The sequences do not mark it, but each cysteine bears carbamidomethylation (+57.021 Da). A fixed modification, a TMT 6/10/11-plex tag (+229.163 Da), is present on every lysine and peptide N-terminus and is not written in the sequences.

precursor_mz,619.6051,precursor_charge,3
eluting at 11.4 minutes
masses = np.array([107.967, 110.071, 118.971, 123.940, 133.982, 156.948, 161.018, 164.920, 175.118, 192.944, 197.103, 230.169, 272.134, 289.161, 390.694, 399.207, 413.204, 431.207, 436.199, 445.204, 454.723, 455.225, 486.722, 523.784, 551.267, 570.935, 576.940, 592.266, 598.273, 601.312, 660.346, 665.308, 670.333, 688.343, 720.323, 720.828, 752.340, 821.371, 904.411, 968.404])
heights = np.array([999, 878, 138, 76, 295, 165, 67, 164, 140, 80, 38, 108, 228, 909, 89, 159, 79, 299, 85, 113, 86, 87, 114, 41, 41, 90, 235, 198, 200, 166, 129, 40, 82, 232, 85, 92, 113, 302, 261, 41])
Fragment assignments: y1 +R = 175.118 | y2 +N = 289.161 | y5 +STD = 592.266 | y6 +Q = 720.323 | y7 +T = 821.371 | y8 +M[+15.9949] = 968.404 | b3 +SSM[+15.9949] = 551.267 | b4 +N = 665.308 | b5 +S = 752.340 | b6^2 +H = 445.204 | y2-NH3 = 272.134 | y8-CH4SO = 904.411 | b4-CH4SO = 601.312 | b5-CH4SO = 688.343 | b6-H2O^2 = 436.199 | p-CH4SO^3 = 598.273 | imm H = 110.071 | intact tag = 230.169
Ranked matches: {"SSM[+15.9949]NSHM[+15.9949]TQSTDNR": "near certain"}
Formula: C67[13C]4H118N23[15N]O30S2; Monoisotopic mass: 1855.7992 Da; Intensity explained: 53%; Backbone bonds with an ion: 9 of 13; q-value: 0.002; Protein match: CDKN2A-interacting protein (Cdkn2aip, Q8BI72); Protein positions: 244-257; Organism: Mus musculus; Measured neutral mass: 1855.793 Da; Order not shown by the fragments: S1-M3, S10-D12

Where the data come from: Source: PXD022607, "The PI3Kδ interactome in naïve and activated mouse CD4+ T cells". The biological source of the sample is Mus musculus. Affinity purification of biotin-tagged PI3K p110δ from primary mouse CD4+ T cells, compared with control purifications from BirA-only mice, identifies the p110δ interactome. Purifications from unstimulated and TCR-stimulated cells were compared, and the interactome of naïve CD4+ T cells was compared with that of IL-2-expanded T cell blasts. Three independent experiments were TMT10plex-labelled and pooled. Conditions of this sample: material: CD4+ T cell blasts; extract: streptavidin affinity purification; mixed: p110δ-AviTag vs control pull-down, unstimulated vs TCR-stimulated. Peptides were produced with trypsin as the protease. Instrument used: Q Exactive Plus. Fragmentation used: HCD.